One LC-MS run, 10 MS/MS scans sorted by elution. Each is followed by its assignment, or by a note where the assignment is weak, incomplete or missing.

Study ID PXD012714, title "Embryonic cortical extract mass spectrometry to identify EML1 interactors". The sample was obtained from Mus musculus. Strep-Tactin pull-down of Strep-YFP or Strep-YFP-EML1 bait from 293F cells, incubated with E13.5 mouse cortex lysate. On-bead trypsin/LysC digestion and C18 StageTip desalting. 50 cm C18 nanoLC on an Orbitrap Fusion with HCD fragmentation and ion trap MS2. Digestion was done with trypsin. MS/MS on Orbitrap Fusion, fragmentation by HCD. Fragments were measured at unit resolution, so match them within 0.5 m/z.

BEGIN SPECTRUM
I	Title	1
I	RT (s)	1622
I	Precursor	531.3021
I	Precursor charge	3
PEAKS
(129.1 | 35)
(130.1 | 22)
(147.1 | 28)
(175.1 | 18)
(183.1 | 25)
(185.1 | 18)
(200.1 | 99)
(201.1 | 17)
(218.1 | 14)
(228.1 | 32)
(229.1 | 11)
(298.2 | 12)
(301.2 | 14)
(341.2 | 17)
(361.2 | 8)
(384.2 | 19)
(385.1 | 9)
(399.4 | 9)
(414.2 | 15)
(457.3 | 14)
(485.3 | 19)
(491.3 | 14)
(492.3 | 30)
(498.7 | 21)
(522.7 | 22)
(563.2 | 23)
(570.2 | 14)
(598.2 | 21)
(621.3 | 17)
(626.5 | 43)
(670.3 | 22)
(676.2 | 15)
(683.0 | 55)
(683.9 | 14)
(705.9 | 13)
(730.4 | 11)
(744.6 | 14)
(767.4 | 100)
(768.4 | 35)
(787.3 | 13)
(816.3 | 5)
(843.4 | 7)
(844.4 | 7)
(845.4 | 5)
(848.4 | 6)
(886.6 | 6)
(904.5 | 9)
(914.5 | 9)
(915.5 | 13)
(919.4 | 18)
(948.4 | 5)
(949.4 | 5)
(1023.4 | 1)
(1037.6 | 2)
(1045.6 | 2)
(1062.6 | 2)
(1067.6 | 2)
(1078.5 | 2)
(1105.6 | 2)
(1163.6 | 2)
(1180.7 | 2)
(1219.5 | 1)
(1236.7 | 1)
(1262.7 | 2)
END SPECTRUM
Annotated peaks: none
Interpretation: no confident match

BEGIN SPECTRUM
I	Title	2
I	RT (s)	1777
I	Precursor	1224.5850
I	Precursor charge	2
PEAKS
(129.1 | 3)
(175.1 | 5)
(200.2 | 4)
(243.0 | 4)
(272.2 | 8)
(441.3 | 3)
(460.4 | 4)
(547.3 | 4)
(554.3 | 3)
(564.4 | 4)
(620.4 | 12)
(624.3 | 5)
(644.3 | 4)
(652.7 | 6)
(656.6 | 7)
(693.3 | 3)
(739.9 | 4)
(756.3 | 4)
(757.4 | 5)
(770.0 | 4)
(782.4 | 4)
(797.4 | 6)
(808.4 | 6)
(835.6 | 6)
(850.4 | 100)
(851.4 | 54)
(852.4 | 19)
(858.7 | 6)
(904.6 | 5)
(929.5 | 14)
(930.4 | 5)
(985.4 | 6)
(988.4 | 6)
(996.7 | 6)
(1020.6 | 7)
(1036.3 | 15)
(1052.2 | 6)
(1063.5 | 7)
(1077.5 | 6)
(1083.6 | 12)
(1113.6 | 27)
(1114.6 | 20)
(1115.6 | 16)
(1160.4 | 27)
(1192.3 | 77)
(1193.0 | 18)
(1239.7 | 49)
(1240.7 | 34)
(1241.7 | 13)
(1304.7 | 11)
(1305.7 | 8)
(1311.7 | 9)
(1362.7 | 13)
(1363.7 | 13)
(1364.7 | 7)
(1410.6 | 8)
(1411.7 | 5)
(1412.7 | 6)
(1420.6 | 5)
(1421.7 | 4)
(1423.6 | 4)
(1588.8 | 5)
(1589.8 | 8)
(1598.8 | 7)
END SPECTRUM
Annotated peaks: none
Interpretation: unidentified

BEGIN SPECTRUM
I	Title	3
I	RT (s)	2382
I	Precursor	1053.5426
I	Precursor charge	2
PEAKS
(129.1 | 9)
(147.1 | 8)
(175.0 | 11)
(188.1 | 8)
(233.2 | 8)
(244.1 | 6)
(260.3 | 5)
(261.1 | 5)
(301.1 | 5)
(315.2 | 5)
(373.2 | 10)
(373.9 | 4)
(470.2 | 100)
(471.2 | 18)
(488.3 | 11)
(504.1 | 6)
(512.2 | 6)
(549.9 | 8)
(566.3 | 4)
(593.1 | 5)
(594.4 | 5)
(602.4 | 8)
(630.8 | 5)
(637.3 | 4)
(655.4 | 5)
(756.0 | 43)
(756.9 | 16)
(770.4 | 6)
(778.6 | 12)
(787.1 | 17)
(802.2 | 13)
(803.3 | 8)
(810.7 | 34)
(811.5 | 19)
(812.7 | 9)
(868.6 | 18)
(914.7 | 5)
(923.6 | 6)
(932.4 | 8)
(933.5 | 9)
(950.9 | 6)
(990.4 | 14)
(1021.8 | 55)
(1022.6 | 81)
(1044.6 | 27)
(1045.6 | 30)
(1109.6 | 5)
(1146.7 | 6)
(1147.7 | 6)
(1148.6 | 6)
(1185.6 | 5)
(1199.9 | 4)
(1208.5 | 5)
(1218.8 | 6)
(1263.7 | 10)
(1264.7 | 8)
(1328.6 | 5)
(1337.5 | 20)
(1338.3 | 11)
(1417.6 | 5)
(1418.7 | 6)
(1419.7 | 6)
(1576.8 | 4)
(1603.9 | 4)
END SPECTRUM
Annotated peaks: none
Interpretation: unassigned

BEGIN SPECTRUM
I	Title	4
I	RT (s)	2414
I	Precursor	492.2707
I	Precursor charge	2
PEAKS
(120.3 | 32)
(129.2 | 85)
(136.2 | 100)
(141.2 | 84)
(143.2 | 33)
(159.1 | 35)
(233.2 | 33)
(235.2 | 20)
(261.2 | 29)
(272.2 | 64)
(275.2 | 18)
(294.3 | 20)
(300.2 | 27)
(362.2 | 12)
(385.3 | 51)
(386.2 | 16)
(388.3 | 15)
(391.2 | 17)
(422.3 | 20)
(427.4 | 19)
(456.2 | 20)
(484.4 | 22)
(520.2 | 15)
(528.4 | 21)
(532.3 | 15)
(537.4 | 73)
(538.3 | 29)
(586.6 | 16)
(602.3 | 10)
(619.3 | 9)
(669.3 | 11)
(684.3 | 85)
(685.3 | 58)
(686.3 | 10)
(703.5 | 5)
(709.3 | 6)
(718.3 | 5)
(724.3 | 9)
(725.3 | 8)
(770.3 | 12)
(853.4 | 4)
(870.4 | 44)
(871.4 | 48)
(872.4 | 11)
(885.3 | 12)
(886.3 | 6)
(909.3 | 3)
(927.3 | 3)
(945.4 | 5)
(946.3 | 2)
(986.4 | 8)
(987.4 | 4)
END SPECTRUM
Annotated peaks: 294.3 y2+, 422.3 y3+, 537.4 y4+, 684.3 y5+, 870.4 y6+, 300.2 b2+, 129.2 y1-H2O+, 520.2 y4-NH3+, 853.4 y6-NH3+, 272.2 a2+, 120.3 imm. F, 159.1 imm. W, 538.3 y4+ isotope
Interpretation: IWFDKFK
P(correct): 0.90

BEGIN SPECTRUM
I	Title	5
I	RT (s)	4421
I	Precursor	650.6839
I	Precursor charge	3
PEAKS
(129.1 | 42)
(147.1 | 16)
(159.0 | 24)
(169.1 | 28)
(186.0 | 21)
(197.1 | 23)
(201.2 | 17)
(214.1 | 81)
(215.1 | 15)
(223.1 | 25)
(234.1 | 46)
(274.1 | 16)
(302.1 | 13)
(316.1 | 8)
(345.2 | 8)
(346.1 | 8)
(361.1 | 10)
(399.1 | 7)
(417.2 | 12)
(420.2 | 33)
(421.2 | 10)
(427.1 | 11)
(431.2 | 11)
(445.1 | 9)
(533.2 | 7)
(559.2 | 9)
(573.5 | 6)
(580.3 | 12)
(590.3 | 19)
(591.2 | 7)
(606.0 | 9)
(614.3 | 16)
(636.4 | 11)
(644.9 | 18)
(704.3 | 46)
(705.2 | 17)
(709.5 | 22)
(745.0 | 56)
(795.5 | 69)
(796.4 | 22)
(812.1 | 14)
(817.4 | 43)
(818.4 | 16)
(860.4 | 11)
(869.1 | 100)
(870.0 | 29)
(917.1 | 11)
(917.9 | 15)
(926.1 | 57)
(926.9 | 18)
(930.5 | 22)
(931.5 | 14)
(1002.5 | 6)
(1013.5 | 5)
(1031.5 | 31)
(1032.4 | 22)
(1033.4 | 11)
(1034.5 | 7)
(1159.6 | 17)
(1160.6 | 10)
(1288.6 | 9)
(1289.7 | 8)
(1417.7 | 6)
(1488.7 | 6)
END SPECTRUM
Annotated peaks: 147.1 y1+, 234.1 y2+, 420.2 y3+, 590.3 y5+, 704.3 y6+, 817.4 y7+, 930.5 y8+, 1031.5 y9+, 1159.6 y10+, 580.3 y10++, 1288.6 y11+, 1488.7 y13+, 745.0 y13++, 795.5 y14++, 869.1 y15++, 926.1 y16++, 214.1 b2+, 361.1 b3+, 129.1 y1-H2O+, 1013.5 y9-H2O+, 917.1 y16-H2O++, 197.1 b2-NH3+, 445.1 b4-NH3+, 1002.5 b9-H2O+, 186.0 a2+, 709.5 y12++ or b13++, 860.4 y15-NH3++ or y15-H2O++, 159.0 imm. W, 421.2 y3+ isotope, 591.2 y5+ isotope, 705.2 y6+ isotope, 818.4 y7+ isotope, 931.5 y8+ isotope, 1032.4 y9+ isotope, 1160.6 y10+ isotope, 1289.7 y11+ isotope
Interpretation: VNFTAEEKTLINGLWSK
P(correct): 0.99

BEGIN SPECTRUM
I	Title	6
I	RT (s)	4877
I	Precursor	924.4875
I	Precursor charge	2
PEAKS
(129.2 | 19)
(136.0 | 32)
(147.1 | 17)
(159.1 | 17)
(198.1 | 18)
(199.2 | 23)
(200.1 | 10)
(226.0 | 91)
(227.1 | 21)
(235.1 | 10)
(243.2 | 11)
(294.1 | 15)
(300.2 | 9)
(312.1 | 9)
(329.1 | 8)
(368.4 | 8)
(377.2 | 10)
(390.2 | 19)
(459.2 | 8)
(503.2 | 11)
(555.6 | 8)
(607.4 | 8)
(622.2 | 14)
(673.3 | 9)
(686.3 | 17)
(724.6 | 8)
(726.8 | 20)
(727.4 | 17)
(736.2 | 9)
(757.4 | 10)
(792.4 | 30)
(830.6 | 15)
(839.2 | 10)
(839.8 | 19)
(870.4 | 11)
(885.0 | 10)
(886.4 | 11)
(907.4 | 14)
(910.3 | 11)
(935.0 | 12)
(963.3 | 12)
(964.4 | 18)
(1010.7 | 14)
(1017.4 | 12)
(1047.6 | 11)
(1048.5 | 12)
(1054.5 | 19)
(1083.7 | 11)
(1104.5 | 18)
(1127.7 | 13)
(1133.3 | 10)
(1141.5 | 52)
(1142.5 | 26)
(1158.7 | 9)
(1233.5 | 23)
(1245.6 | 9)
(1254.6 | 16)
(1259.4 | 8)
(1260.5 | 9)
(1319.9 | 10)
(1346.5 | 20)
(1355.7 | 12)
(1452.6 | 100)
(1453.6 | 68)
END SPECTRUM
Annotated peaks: 459.2 y4+, 622.2 y5+, 792.4 y7+, 907.4 y8+, 1054.5 y9+, 1141.5 y10+, 1254.6 y11+, 1355.7 y12+, 1452.6 y13+, 726.8 y13++, 136.0 imm. Y, 1142.5 y10+ isotope, 1453.6 y13+ isotope
Interpretation: GLPQPTISFDGIYANVR
P(correct): 0.99

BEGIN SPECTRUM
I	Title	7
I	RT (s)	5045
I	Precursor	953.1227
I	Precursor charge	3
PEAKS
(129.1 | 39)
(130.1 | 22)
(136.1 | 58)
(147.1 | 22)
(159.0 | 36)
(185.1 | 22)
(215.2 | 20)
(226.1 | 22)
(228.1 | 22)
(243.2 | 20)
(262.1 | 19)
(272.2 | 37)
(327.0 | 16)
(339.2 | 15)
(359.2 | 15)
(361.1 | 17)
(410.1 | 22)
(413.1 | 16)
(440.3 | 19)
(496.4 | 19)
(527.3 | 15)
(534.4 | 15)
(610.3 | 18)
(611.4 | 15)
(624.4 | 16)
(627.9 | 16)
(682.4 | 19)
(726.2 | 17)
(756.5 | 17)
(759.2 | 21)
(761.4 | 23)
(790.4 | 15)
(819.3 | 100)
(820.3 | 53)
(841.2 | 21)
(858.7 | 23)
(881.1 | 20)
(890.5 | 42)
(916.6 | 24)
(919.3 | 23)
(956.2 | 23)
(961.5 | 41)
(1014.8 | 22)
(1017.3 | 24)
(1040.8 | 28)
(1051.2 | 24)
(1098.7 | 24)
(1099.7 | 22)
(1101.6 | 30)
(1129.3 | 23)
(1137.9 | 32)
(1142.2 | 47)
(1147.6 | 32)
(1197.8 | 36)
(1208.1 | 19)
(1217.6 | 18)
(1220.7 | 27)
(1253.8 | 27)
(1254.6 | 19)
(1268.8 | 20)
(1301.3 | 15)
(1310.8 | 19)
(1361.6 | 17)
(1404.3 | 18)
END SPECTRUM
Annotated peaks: none
Interpretation: no reliable match

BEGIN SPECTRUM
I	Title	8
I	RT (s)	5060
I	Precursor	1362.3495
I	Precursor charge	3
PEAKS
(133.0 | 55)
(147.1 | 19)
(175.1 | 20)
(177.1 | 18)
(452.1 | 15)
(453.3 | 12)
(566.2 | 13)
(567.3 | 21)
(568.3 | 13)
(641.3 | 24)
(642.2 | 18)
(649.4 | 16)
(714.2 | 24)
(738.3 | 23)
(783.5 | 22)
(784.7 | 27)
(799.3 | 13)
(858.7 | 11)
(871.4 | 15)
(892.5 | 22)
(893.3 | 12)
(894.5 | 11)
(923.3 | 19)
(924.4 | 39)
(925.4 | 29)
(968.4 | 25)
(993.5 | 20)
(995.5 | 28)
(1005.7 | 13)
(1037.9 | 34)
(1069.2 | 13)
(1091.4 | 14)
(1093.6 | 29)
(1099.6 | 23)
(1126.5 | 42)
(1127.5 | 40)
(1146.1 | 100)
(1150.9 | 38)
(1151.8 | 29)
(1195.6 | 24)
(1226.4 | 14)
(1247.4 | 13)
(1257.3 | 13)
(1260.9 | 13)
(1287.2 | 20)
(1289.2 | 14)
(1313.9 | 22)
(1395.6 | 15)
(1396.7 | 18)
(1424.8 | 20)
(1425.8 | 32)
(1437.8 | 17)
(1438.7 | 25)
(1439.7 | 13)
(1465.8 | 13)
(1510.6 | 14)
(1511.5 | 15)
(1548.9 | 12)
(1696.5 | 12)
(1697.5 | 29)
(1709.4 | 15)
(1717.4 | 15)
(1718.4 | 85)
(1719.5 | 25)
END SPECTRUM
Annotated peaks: none
Interpretation: none found

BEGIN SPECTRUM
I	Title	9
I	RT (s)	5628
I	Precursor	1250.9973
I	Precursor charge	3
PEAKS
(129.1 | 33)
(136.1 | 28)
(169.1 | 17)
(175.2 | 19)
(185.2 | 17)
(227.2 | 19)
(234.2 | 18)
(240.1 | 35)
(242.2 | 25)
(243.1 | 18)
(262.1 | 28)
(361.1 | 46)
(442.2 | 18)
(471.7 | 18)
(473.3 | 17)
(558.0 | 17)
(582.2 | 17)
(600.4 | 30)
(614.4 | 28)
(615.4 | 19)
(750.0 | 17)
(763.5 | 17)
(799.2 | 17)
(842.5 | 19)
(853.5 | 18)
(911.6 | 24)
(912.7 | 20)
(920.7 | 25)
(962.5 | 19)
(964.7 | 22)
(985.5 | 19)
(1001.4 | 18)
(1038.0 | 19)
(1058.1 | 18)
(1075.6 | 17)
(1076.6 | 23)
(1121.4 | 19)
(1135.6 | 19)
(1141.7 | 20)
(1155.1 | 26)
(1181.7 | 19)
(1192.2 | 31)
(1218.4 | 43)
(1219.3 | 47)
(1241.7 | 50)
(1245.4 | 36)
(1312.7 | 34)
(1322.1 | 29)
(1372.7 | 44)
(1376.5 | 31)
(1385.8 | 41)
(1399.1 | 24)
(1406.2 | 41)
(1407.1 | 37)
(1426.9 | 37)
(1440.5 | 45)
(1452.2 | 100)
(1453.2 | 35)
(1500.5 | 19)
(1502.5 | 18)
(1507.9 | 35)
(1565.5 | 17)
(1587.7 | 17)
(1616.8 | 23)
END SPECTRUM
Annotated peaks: none
Interpretation: not identified

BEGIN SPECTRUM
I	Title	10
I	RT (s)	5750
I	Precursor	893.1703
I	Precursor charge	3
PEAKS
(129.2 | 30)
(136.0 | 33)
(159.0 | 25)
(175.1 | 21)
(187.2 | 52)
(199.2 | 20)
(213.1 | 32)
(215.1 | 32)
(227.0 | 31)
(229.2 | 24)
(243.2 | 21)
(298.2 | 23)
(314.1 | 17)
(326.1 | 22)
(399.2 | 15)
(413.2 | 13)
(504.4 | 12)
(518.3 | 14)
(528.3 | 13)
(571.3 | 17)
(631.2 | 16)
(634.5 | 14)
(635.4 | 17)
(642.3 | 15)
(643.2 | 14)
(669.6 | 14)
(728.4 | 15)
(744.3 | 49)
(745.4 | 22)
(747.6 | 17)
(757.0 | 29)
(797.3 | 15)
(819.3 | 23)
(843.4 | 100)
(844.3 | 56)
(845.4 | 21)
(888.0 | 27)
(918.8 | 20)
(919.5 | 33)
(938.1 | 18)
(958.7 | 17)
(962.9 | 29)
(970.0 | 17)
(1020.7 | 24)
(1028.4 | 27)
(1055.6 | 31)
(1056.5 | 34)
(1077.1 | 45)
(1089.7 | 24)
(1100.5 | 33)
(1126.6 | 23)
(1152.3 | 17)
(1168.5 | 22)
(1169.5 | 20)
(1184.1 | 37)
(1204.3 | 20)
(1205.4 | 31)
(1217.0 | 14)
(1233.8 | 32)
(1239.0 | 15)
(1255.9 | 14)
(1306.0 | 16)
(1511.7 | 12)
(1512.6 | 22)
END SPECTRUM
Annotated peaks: none
Interpretation: unassigned